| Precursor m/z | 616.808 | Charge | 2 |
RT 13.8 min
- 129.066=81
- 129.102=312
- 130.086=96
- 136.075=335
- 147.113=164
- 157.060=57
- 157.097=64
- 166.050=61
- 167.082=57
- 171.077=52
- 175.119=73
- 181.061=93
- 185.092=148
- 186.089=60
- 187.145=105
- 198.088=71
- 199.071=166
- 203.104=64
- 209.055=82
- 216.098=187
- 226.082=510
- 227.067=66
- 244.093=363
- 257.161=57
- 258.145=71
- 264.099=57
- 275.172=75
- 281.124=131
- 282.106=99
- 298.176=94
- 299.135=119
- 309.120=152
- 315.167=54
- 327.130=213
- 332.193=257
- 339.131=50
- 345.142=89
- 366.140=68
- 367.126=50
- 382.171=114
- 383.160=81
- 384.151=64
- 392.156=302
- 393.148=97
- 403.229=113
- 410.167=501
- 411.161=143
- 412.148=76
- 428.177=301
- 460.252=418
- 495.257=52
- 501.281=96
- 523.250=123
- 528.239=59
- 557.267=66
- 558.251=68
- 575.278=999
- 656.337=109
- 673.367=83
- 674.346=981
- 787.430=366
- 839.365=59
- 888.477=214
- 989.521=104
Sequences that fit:
* ENTTIVN[+0.9840]GAGQK | 0.99
Formula: C50H85N15O21 | Explained intensity: 61%
Fragment ions: 575.28 = y6+, 674.35 = y7+, 226.08 = b2-H2O+, 460.25 = y5+, 787.43 = y8+, 244.09 = b2+, 129.10 = y1-H2O+, 428.18 = b4-H2O+, 332.19 = y3+, 888.48 = y9+, 327.13 = b3-H2O+, 216.10 = a2+, 147.11 = y1+, 185.09 = int TT-H2O, 403.23 = y4+, 989.52 = y10+, 130.09 = y1-NH3+, 345.14 = b3+, 129.07 = int GA, 275.17 = y2+, 258.15 = y2-NH3+, 558.25 = y6-NH3+, 227.07 = b2-NH3+, 203.10 = int TT, 186.09 = int GQ, 257.16 = y2-H2O+, 315.17 = y3-NH3+

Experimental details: Peptides were produced with trypsin as the protease. The mass spectrometer used was Q Exactive HF, with HCD as the fragmentation method.